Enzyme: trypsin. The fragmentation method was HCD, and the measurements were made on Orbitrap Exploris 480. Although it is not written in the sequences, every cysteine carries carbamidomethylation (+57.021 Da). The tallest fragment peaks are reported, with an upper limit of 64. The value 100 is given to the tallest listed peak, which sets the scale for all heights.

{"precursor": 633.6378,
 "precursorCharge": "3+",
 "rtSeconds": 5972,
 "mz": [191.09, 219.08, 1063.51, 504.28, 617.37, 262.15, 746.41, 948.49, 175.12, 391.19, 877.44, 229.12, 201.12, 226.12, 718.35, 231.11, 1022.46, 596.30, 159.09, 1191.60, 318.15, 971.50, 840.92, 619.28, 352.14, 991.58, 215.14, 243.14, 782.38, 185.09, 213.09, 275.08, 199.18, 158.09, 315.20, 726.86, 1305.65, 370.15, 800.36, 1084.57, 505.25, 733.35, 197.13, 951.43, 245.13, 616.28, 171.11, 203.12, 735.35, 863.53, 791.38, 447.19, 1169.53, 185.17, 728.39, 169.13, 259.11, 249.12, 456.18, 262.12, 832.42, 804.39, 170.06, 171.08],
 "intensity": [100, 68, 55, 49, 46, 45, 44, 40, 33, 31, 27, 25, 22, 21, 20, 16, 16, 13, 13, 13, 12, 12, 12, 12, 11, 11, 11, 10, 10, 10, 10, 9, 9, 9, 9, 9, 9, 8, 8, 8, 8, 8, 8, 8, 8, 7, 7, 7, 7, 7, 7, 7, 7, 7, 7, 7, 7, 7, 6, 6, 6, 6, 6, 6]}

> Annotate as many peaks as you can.
175.12 y1 +R, 262.15 y2 +S, 391.19 y3 +E, 504.28 y4 +L, 617.37 y5 +L, 746.41 y6 +E, 877.44 y7 +M, 948.49 y8 +A, 1063.51 y9 +D, 1191.60 y10 +K, 596.30 y10(2+), 1305.65 y11 +N, 726.86 y12(2+) +F, 791.38 y13(2+) +E, 840.92 y14(2+) +V, 219.08 b2 +SM, 318.15 b3 +V, 447.19 b4 +E, 951.43 b8, 1022.46 b9 +A, 158.09 y1-NH3, 245.13 y2-NH3, 728.39 y6-H2O, 718.35 y12-NH3(2+), 782.38 y13-H2O(2+), 191.09 a2, 201.12 internal-VE-CO, 229.12 internal-VE, 262.12 internal-FN

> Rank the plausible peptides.
SMVEFNKDAMELLESR, 99%

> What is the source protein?
CRAL-TRIO domain-containing protein (A0A8R2AJK6), residues 233 to 248.

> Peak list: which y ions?
y1, y2, y3, y4, y5, y6, y7, y8, y9, y10, y11, y12, y13 and y14.

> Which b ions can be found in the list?
b2, b3, b4, b8 and b9.